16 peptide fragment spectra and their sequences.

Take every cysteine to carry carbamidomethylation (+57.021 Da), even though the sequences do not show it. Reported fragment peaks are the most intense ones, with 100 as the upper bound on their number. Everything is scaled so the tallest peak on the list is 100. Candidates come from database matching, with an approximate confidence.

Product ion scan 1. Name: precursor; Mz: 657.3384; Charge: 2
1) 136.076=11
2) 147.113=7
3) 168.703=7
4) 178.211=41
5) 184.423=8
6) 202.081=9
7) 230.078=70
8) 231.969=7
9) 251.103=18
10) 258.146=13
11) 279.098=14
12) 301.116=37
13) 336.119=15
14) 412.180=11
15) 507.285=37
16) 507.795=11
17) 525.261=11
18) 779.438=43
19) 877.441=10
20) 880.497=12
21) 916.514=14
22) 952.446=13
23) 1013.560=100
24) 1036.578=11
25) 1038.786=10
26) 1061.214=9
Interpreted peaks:
mz,ion
147.11,y(1)
202.08,a(2)
230.08,b(2)
258.15,y(2)-NH3
301.12,b(3)
412.18,internal PGQE
507.29,y(9)++
916.51,y(8)
1013.56,y(9)
Sequence: NDAPGQELTIQK (good, 90%)

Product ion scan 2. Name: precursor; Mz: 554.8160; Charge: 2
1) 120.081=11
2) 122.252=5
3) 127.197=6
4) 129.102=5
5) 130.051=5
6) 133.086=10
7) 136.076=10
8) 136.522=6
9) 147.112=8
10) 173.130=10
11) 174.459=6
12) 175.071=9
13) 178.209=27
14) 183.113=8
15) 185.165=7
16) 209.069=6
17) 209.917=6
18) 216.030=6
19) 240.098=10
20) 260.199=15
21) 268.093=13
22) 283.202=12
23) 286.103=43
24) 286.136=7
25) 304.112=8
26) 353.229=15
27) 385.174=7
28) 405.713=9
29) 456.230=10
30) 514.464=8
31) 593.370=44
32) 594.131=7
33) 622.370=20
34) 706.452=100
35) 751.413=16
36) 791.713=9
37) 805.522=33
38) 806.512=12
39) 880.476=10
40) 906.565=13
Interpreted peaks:
mz,ion
129.10,y(1)-H2O
136.08,imm(Y)
147.11,y(1)
175.07,a(2)
260.20,y(2)
286.10,b(3)-H2O
304.11,b(3)
385.17,b(4)-H2O
593.37,y(5)
706.45,y(6)
805.52,y(7)
906.57,y(8)
Sequence: DSTVLAYVLK (firm, 99%)

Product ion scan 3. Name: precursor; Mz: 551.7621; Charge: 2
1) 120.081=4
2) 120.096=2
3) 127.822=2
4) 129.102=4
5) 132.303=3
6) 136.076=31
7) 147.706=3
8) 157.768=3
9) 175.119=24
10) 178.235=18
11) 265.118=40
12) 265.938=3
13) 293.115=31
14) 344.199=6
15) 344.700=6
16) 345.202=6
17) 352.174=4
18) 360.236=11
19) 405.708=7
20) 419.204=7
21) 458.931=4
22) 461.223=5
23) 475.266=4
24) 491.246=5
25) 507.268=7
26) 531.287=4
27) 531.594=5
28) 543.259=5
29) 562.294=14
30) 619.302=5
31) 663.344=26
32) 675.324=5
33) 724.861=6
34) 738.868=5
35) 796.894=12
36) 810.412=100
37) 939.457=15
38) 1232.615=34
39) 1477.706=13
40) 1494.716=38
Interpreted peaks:
mz,ion
120.08,imm(F)
136.08,imm(Y)
175.12,y(1)
265.12,a(2)
293.12,b(2)
360.24,y(3)
405.71,y(7)++
461.22,y(8)-H2O++
475.27,y(4)
562.29,y(5)
663.34,y(6)
810.41,y(7)
939.46,y(8)
Sequence: YEFTSDGKR (firm, 99%)

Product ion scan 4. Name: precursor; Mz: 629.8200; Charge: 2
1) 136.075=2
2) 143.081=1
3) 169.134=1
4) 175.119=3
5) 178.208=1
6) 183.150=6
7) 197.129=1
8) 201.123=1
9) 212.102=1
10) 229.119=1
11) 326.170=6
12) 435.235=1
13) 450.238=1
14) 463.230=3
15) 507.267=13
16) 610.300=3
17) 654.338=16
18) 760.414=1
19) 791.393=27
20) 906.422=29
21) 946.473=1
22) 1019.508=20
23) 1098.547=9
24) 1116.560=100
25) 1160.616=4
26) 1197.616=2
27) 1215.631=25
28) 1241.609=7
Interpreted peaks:
mz,ion
143.08,b(2)
175.12,y(1)
791.39,b(9)-H2O
1019.51,y(9)
1098.55,y(10)-H2O
1116.56,y(10)
Sequence: AAPPGWSAAFQR (good, 90%)

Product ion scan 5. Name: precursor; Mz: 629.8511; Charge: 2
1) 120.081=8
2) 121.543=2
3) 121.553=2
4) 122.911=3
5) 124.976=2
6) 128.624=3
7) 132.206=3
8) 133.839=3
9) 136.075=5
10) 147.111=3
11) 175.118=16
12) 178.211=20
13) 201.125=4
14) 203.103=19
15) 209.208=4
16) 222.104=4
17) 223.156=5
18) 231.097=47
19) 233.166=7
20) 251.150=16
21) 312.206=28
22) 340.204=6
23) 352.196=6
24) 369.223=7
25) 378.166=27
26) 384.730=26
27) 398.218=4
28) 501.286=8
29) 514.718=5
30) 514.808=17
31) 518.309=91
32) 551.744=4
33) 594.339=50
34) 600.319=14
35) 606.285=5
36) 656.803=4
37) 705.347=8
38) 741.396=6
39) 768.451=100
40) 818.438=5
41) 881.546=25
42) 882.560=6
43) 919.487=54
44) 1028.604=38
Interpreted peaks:
mz,ion
120.08,imm(F)
175.12,y(1)
203.10,a(2)
223.16,internal LH-CO
231.10,b(2)
251.15,internal LH
378.17,b(3)
384.73,y(6)++
398.22,internal FLH
501.29,y(4)-NH3
514.81,y(8)++
518.31,y(4)
741.40,b(6)
768.45,y(6)
881.55,y(7)
1028.60,y(8)
Sequence: TEFLHLPFVR (firm, 99%)

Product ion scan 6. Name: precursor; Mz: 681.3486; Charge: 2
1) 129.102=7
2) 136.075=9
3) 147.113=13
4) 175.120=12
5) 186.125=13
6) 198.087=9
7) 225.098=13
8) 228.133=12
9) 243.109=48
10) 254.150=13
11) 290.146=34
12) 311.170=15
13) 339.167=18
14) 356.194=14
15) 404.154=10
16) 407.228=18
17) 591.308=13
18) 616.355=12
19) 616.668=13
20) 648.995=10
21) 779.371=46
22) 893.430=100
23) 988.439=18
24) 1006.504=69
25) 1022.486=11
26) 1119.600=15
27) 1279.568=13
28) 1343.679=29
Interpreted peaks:
mz,ion
129.10,y(1)-H2O
147.11,y(1)
225.10,b(2)-H2O
228.13,internal NI
243.11,b(2)
339.17,b(3)-NH3
356.19,b(3)
591.31,y(5)
779.37,y(7)
893.43,y(8)
1006.50,y(9)
1119.60,y(10)
Sequence: QNIINSTDETVK (firm, 99%)

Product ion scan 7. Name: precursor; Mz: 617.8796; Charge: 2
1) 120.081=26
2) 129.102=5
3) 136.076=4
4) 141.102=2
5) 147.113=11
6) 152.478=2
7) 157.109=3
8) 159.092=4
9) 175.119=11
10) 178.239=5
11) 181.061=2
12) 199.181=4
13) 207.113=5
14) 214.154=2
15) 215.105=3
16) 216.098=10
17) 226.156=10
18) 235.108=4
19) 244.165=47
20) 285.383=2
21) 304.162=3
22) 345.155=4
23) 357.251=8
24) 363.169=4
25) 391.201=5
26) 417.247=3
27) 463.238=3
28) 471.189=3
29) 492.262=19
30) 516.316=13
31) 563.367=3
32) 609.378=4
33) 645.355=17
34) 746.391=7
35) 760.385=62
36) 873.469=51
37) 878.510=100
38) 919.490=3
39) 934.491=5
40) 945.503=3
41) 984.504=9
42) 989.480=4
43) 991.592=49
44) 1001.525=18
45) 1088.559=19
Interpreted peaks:
mz,ion
129.10,y(1)-H2O
147.11,y(1)
226.16,y(2)-H2O
244.17,y(2)
357.25,y(3)
563.37,b(5)
878.51,b(8)
991.59,b(9)
Sequence: RPPLVTVDLPK (good, 90%)

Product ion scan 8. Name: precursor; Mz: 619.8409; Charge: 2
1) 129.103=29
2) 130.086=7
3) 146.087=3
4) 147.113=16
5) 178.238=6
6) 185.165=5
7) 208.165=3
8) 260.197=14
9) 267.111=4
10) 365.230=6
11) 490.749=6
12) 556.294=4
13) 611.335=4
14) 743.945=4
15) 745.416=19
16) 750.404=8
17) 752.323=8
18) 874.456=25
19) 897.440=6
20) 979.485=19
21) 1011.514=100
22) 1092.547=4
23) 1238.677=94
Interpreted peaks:
mz,ion
129.10,y(1)-H2O
130.09,y(1)-NH3
147.11,y(1)
260.20,y(2)
267.11,internal HE
365.23,b(3)
611.34,p-NH3++
745.42,y(6)
874.46,y(7)
979.49,b(8)
1011.51,y(8)
1238.68,p
Sequence: KVHELENELK (firm, 99%)

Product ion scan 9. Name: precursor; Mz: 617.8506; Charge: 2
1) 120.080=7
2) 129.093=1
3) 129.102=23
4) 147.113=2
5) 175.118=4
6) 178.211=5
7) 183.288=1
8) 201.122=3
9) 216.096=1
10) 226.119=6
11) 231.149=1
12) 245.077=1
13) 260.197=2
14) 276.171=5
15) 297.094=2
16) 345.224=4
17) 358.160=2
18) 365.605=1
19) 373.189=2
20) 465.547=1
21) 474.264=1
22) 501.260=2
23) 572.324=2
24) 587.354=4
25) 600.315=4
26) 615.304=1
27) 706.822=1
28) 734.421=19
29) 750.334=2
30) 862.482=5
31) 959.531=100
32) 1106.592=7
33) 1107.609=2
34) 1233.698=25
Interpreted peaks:
mz,ion
120.08,imm(F)
175.12,y(1)
226.12,internal PQ
276.17,b(2)
345.22,y(3)
373.19,internal FPQ
474.26,y(4)
587.35,y(5)
734.42,y(6)
862.48,y(7)
959.53,y(8)
1106.59,y(9)
Sequence: KFPQFLEGIR (firm, 99%)

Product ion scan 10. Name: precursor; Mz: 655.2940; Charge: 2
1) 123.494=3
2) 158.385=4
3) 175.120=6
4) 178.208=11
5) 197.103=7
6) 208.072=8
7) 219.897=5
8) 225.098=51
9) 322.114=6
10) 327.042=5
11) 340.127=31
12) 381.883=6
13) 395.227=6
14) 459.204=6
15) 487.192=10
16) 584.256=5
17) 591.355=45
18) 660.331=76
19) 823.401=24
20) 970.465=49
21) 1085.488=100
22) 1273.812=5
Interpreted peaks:
mz,ion
175.12,y(1)
197.10,a(2)
225.10,b(2)
322.11,b(3)-H2O
340.13,b(3)
487.19,b(4)
660.33,y(6)
823.40,y(7)
970.47,y(8)
1085.49,y(9)
Sequence: SHDFYPGTTER (firm, 99%)

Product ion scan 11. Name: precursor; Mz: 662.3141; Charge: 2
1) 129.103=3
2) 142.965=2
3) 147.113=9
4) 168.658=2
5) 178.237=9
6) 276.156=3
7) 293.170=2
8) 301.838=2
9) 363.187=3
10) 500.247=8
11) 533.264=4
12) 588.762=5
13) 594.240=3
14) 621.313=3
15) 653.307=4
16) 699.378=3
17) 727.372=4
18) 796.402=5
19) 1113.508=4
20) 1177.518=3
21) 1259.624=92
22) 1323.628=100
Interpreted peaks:
mz,ion
129.10,y(1)-H2O
147.11,y(1)
276.16,y(2)
363.19,y(3)
500.25,b(4)
653.31,p-H2O++
699.38,a(6)
727.37,b(6)
796.40,b(7)-H2O
1177.52,b(10)
1323.63,p
Sequence: LRDDNISM[+15.9949]SEK (good, 90%)

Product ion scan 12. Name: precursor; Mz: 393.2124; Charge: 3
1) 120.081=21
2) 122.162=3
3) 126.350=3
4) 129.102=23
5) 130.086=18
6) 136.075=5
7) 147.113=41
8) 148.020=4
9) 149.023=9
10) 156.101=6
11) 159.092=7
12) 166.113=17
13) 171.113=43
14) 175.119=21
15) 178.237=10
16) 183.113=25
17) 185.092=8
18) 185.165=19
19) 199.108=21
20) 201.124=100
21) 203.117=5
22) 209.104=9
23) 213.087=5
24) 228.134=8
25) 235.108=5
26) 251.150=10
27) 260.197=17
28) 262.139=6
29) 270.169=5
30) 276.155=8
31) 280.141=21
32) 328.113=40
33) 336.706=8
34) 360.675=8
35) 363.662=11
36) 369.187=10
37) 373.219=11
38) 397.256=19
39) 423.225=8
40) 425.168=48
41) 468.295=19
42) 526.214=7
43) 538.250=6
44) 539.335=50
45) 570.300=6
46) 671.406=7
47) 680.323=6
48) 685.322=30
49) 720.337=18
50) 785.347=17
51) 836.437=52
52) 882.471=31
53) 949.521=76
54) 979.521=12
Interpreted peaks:
mz,ion
129.10,y(1)-H2O
130.09,y(1)-NH3
147.11,y(1)
171.11,a(2)
199.11,b(2)
260.20,y(2)
270.17,y(5)++
280.14,internal AAH
328.11,internal PDD
397.26,y(3)
425.17,internal PPDD
468.30,y(4)
526.21,b(5)
538.25,internal PPDDI
539.34,y(5)
882.47,y(8)
979.52,y(9)
Sequence: TPPDDIAAHLK (firm, 99%)

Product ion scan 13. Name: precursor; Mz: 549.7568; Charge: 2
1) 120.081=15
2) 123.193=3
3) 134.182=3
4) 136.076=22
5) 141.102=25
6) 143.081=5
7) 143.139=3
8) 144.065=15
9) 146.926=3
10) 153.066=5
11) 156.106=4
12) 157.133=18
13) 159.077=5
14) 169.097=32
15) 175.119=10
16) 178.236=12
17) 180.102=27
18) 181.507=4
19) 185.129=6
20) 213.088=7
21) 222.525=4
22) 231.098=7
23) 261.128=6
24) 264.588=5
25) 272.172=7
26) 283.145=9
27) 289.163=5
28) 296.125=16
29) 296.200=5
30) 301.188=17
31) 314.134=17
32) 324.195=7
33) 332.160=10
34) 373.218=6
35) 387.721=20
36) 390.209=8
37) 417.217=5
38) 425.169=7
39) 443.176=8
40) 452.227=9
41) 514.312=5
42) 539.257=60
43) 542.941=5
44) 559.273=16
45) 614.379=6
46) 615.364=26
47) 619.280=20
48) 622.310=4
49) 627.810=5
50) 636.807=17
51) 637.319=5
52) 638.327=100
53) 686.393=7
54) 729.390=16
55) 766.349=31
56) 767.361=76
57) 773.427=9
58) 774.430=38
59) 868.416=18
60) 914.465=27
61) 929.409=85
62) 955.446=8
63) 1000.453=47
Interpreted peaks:
mz,ion
136.08,imm(Y)
144.07,b(1)
175.12,y(1)
213.09,b(2)-H2O
231.10,b(2)
261.13,y(4)-H2O++
289.16,y(2)
314.13,b(3)-H2O
443.18,b(4)-H2O
452.23,y(3)
539.26,y(4)
638.33,y(5)
767.36,y(6)
868.42,y(7)
955.45,y(8)
Sequence: [+42.0106]-TSTEVSYNR (firm, 99%)

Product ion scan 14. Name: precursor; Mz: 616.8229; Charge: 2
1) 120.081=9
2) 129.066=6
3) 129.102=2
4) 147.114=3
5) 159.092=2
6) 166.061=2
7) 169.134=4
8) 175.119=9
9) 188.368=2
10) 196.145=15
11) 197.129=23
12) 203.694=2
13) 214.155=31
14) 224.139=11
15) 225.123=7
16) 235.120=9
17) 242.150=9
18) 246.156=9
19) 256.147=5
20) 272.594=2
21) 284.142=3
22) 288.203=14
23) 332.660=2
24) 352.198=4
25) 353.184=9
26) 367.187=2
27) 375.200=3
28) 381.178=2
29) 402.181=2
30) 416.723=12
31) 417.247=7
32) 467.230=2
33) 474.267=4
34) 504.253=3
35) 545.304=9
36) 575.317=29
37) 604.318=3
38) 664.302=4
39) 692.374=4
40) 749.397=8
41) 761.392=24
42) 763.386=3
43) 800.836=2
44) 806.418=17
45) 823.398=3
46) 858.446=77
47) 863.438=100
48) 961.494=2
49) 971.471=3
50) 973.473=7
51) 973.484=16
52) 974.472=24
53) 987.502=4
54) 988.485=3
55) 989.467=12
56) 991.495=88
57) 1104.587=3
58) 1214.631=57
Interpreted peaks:
mz,ion
120.08,imm(F)
175.12,y(1)
214.16,a(2)
224.14,b(2)-H2O
225.12,b(2)-NH3
242.15,b(2)
288.20,y(2)
352.20,b(3)-H2O
353.18,b(3)-NH3
375.20,y(6)++
417.25,y(3)
467.23,b(5)-NH3
545.30,y(4)
692.37,y(5)
749.40,y(6)
806.42,y(7)
863.44,y(8)
973.48,y(9)-H2O
974.47,y(9)-NH3
991.50,y(9)
1104.59,y(10)
Sequence: QIQGGGFQELR (firm, 99%)

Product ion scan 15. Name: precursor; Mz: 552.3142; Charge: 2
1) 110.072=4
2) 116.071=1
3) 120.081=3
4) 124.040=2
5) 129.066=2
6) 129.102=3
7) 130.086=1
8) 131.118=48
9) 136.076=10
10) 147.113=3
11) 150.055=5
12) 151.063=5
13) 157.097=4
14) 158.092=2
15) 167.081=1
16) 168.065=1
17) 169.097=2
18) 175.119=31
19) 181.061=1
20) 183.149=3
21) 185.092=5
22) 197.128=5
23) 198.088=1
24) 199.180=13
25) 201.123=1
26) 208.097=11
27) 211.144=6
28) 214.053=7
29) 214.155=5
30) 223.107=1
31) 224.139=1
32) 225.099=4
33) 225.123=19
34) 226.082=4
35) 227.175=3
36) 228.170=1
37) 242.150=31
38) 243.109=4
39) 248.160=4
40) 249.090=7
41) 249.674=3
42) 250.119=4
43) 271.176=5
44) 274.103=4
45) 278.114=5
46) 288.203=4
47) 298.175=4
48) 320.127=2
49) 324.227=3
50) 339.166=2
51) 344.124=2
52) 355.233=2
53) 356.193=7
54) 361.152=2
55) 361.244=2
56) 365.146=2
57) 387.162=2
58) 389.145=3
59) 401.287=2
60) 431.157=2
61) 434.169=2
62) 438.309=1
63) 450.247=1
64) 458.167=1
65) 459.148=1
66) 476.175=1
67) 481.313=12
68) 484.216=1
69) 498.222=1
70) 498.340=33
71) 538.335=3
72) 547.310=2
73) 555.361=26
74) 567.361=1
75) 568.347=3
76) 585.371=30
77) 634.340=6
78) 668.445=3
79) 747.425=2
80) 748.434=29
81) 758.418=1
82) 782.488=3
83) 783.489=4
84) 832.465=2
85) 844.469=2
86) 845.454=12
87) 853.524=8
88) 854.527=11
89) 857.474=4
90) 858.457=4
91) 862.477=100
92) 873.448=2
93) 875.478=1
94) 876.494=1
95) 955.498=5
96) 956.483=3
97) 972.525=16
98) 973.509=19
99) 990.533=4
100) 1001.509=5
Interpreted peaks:
mz,ion
136.08,imm(Y)
157.10,internal SP-CO
158.09,y(1)-NH3
167.08,internal SP-H2O
175.12,y(1)
183.15,internal PL-CO
185.09,internal SP
199.18,internal LI-CO
211.14,internal PL
214.16,a(2)
224.14,b(2)-H2O
225.12,b(2)-NH3
227.18,internal LI
242.15,b(2)
243.11,internal QN
249.67,y(4)++
250.12,internal NY-CO
271.18,y(2)-NH3
278.11,internal NY
288.20,y(2)
298.18,internal SPL
324.23,internal PLI
339.17,b(3)-NH3
356.19,b(3)
365.15,internal NYS
401.29,y(3)
481.31,y(4)-NH3
498.34,y(4)
567.36,y(5)-H2O
568.35,y(5)-NH3
585.37,y(5)
748.43,y(6)
844.47,y(7)-H2O
845.45,y(7)-NH3
862.48,y(7)
972.53,y(8)-H2O
973.51,y(8)-NH3
990.53,y(8)
Sequence: LQNYSPLIR (firm, 99%)

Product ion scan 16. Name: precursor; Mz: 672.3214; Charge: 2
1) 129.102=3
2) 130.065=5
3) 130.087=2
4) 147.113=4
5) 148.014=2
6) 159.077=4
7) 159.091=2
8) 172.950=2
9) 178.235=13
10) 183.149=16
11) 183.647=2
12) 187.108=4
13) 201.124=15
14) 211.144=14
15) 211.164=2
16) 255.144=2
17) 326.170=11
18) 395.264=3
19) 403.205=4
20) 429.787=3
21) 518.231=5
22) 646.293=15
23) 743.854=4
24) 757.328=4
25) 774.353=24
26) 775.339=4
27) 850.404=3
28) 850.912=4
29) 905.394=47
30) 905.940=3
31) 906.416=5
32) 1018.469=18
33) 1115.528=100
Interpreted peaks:
mz,ion
183.15,internal LP-CO
201.12,a(2)
211.14,internal LP
326.17,b(3)
403.21,y(3)
518.23,y(4)
646.29,y(5)
757.33,y(6)-NH3
774.35,y(6)
905.39,y(7)
1018.47,y(8)
1115.53,y(9)
Sequence: DLPLMQQDNNR (firm, 99%)

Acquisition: Species listed for the study: Spodoptera frugiperda and Trichoplusia ni. Protease: trypsin. The software merged each recognised isotope cluster into one peak at charge 1.